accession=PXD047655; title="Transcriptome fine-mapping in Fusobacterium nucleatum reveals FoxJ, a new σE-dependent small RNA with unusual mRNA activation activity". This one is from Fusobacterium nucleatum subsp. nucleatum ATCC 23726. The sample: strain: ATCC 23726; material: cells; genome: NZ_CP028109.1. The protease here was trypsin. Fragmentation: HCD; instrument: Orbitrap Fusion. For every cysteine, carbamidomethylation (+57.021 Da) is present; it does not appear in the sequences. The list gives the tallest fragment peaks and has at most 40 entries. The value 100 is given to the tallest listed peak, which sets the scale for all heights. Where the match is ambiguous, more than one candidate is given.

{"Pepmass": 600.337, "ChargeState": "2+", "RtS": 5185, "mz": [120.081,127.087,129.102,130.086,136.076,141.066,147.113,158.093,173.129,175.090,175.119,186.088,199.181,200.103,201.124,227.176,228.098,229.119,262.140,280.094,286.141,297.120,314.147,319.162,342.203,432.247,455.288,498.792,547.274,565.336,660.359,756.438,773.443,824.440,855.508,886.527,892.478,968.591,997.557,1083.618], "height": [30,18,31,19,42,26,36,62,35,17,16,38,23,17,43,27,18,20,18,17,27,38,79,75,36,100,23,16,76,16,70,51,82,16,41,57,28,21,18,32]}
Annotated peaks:
| m/z | ion |
|---|---|
| 147.113 | y1 +K |
| 262.140 | y2 +D |
| 319.162 | y3 +G |
| 432.247 | y4 +I |
| 547.274 | y5 +D |
| 660.359 | y6 +I |
| 773.443 | y7 +L |
| 886.527 | y8 +L |
| 186.088 | b2 +NA |
| 314.147 | b3 +Q |
| 129.102 | y1-H2O |
| 130.086 | y1-NH3 |
| 997.557 | y9-NH3 |
| 498.792 | y9-H2O++ |
| 297.120 | b3-NH3 |
| 158.093 | a2 |
| 199.181 | int. LL-CO |
| 200.103 | int. AQ |
| 227.176 | int. LL |
| 229.119 | int. ID |
| 286.141 | int. DIG |
| 342.203 | int. LID |
| 455.288 | int. LLID |
Suggested sequence: NAQLLIDIGDK 99%
Modified residues: none
Molecular formula: C52H90N14O18
Monoisotopic mass: 1198.6558 Da
Matched intensity: 68%
Bond coverage: 9 of 10
Order taken from the database: N1-A2
Probable co-eluting peptide: LSGSTVGIDIVGLRPGEK/3 at m/z 600.01, with b2 201.124, y7 756.438, y8 855.508, y9 968.591, y10 1083.618